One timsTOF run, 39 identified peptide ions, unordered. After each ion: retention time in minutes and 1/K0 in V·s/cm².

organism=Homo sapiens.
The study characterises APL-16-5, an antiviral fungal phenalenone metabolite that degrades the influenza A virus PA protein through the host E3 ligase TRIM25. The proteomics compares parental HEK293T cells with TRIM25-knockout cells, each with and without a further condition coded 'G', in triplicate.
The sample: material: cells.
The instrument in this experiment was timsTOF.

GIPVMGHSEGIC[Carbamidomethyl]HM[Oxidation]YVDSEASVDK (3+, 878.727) RT 37.3 min; 1/K0 = 1.004
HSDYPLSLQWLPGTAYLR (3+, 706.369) RT 80.2 min; 1/K0 = 0.892
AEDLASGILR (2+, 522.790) RT 43.5 min; 1/K0 = 0.867
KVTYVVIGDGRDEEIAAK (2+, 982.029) RT 32.4 min; 1/K0 = 1.240
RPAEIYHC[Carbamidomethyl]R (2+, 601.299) RT 7.5 min; 1/K0 = 0.927
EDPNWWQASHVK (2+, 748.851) RT 36.5 min; 1/K0 = 1.031
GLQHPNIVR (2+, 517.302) RT 15.8 min; 1/K0 = 0.877
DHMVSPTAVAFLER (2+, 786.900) RT 57.6 min; 1/K0 = 1.049
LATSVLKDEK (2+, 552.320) RT 15.8 min; 1/K0 = 0.928
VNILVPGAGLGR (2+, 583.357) RT 55.7 min; 1/K0 = 0.891
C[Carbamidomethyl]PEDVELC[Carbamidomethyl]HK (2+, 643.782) RT 13.7 min; 1/K0 = 0.951
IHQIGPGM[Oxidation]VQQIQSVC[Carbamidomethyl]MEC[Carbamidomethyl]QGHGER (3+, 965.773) RT 35.5 min; 1/K0 = 1.111
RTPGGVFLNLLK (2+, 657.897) RT 62.0 min; 1/K0 = 1.009
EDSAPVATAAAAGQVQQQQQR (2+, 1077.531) RT 26.2 min; 1/K0 = 1.200
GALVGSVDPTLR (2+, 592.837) RT 42.4 min; 1/K0 = 0.926
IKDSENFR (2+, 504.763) RT 8.6 min; 1/K0 = 0.869
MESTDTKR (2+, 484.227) RT 4.2 min; 1/K0 = 0.812
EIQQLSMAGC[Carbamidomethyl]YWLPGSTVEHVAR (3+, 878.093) RT 69.1 min; 1/K0 = 0.985
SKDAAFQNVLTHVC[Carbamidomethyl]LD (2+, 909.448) RT 60.0 min; 1/K0 = 1.125
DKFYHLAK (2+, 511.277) RT 14.3 min; 1/K0 = 0.861
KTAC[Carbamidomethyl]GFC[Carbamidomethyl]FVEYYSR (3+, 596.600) RT 51.4 min; 1/K0 = 0.831
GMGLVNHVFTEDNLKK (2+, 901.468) RT 40.2 min; 1/K0 = 1.166
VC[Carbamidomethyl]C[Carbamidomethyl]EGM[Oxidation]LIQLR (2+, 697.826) RT 42.1 min; 1/K0 = 0.997
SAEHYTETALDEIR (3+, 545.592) RT 36.5 min; 1/K0 = 0.834
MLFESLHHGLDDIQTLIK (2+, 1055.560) RT 75.8 min; 1/K0 = 1.279
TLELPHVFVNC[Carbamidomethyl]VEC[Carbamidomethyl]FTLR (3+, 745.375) RT 81.3 min; 1/K0 = 0.925
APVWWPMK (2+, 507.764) RT 65.3 min; 1/K0 = 0.818
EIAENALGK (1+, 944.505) RT 18.1 min; 1/K0 = 1.127
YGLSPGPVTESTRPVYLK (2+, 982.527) RT 46.0 min; 1/K0 = 1.211
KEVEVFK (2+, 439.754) RT 13.4 min; 1/K0 = 0.827
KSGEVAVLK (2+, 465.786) RT 11.7 min; 1/K0 = 0.824
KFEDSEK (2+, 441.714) RT 6.7 min; 1/K0 = 0.810
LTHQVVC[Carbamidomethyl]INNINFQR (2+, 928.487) RT 44.3 min; 1/K0 = 1.139
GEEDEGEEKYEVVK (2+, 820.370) RT 17.7 min; 1/K0 = 1.049
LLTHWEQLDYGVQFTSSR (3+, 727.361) RT 63.2 min; 1/K0 = 0.887
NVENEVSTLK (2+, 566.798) RT 24.8 min; 1/K0 = 0.886
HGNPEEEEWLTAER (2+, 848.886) RT 34.1 min; 1/K0 = 1.052
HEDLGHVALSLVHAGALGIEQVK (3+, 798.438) RT 74.2 min; 1/K0 = 1.002
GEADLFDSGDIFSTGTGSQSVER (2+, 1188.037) RT 68.8 min; 1/K0 = 1.257